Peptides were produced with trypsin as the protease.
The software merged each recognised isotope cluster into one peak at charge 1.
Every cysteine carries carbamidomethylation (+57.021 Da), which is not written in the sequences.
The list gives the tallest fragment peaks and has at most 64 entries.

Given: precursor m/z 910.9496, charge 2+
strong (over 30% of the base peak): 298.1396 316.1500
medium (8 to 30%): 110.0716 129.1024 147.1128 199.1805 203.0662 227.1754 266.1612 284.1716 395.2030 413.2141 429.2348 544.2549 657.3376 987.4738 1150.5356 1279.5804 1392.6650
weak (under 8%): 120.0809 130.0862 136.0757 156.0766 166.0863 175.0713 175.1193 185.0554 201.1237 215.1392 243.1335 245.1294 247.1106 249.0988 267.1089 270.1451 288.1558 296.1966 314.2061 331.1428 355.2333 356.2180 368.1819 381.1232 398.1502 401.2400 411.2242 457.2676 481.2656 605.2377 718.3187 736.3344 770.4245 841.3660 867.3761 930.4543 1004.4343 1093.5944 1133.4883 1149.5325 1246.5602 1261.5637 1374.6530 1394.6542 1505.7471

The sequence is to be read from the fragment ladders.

The precursor's neutral mass is 1819.885 Da, given m/z 910.9496 and charge 2+.

Start at 19.018 (water plus a proton) and follow the y series from the C-terminus:
y1 147.1128: +128.0950 = K
y2 284.1716: +137.0588 = H
y3 413.2141: +129.0425 = E
y4 544.2549: +131.0408 = M
y5 657.3376: +113.0827 = L/I
y6 770.4245: +113.0869 = L/I
y7 930.4543: +160.0298 = C(+57.02)
y8 987.4738: +57.0195 = G
y9 1150.5356: +163.0618 = Y
y10 1279.5804: +129.0448 = E
y11 1392.6650: +113.0846 = L/I
y12 1505.7471: +113.0821 = L/I
Difference between MH+ and the last y ion: 315.14 = residues not identified by this step

b ions, from the N-terminus, starting at a proton (1.007):
b2 203.0662: +202.0589 = tentatively A + M, or D + S, order unknown
b3 316.1500: +113.0838 = L/I
b4 429.2348: +113.0848 = L/I

From these steps alone: (202.0589 Da)LLLEYGCLLMEHK. Leu and Ile weigh the same, so both are written L.

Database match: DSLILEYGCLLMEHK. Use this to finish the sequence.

- DS: calculated 202.059, observed 202.0589
The peptide's calculated mass is 1819.885 Da.

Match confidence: 0.99
Peak identities:
110.0716: immonium H
129.1024: y1-H2O
130.0862: y1-NH3
136.0757: immonium Y
147.1128: y1
175.0713: a2
185.0554: b2-H2O
199.1805: int LI-CO
201.1237: int SL
203.0662: b2
215.1392: int LE-CO
227.1754: int LI
243.1335: int LE
245.1294: int LM
249.0988: int EH-H2O
266.1612: y2-H2O
267.1089: int EH
284.1716: y2
288.1558: a3
296.1966: int SLI-H2O
298.1396: b3-H2O
314.2061: int SLI
316.1500: b3
331.1428: int GCL
356.2180: int ILE
381.1232: int YGC
395.2030: y3-H2O
398.1502: int MEH
401.2400: a4
411.2242: b4-H2O
413.2141: y3
429.2348: b4
544.2549: y4
657.3376: y5
770.4245: y6
930.4543: y7
987.4738: y8
1150.5356: y9
1261.5637: y10-H2O
1279.5804: y10
1374.6530: y11-H2O
1392.6650: y11
1505.7471: y12